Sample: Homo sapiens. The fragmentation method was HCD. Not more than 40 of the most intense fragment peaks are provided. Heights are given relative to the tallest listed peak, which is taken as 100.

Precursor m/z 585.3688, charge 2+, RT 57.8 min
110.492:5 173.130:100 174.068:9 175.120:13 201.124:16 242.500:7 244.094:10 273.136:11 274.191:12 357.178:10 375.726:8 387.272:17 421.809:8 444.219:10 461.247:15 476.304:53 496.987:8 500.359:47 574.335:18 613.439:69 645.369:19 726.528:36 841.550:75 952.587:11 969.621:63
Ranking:
  SLQDLLLLVR: near certain
PTMs: none
Precursor mass error: +4.3 ppm
Backbone bonds with an ion: 8 of 9
Protein: Little elongation complex subunit 2 (ICE2, Q659A1)
Location: 736-745
Order not shown by the fragments: S1-L2
Annotation: a2 173.13; y1 175.12; b2 201.12; int. QD 244.09; y2 274.19; int. LQD 357.18; y3 387.27; y8-H2O(2+) 476.30; y4 500.36; y5 613.44; y6 726.53; y7 841.55; y8-NH3 952.59; y8 969.62